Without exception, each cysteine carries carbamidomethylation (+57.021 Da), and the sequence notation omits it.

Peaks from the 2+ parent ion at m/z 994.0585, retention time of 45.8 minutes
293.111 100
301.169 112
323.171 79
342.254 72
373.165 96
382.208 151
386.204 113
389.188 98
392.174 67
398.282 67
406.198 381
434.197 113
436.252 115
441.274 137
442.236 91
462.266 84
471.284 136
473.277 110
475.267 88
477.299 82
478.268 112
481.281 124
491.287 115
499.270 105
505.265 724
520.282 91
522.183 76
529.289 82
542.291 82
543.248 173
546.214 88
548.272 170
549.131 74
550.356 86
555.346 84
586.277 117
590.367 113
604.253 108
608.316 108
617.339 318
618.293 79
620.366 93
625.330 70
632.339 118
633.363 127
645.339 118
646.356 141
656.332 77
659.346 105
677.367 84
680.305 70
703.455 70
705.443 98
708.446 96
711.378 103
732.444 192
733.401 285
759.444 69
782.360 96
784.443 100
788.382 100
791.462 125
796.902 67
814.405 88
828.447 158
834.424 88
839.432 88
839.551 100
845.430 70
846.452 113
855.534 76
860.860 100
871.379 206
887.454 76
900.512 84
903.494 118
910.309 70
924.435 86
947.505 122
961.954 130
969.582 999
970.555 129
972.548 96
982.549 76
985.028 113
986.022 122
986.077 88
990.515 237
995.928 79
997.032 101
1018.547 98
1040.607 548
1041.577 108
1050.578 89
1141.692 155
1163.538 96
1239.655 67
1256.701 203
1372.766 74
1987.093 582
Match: YEIVLLDTAPLLAIADTR
How sure: 0.99
Calculated monoisotopic mass: 1986.1037 Da
Share of listed intensity explained: 29%
Bonds covered: 9 of 17
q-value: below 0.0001
Source protein: non-specific protein-tyrosine kinase (CCNA_00163, A0A0H3C4L4)
Protein positions: 651-668
Measured neutral mass: 1986.102 Da
Order taken from the database: Y1-E2, P10-L11, A13-R18
Marked peaks: y6 (646.36) | y7 (759.44) | y9 (969.58) | y10 (1040.61) | y12 (1256.70) | y15++ (791.46) | b2 (293.11) | b3 (406.20) | b4 (505.27) | b7 (846.45) | b8 (947.51) | b9 (1018.55) | y12-NH3 (1239.66) | b7-H2O (828.45) | int. VLLD (441.27)

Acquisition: Sample source (organism): Caulobacter vibrioides NA1000. Protein cleavage by trypsin. The peptides were measured on timsTOF Pro.